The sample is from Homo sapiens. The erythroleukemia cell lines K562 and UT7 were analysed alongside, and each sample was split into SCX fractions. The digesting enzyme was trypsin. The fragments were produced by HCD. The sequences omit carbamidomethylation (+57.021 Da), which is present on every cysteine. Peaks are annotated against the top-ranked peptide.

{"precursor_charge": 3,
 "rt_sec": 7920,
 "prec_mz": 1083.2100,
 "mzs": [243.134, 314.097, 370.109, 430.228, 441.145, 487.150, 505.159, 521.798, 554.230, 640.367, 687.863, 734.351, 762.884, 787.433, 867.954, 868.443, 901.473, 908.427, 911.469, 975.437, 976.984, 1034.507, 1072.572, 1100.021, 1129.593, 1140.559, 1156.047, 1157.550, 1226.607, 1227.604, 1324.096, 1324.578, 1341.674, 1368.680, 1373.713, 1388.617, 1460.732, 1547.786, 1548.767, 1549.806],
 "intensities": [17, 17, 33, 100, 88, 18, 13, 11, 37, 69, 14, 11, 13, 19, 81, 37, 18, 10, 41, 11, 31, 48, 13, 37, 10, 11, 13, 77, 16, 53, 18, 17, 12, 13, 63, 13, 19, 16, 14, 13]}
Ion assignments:
y4 430.228
y6 640.367
y7 787.433
y8 901.473
y10 1129.593
y12 1373.713
y13 1460.732
y14 1547.786
b2 243.134
b11-H2O 1140.559
int PFDLNF 734.351
Top candidate: LETEASTGQQLNSLNLSSPFDLNFPLPGEK picked at isotope +1
Confidence: 65%
Not ruled out: LETEASTGQQLNSLN[+0.9840]LSSPFDLNFPLPGEK, probability 10%; LETEASTGQQLN[+0.9840]SLNLSSPFDLNFPLPGEK, probability 10%; something else, probability 15%
Measured neutral mass: 3246.608 Da (M+1 peak)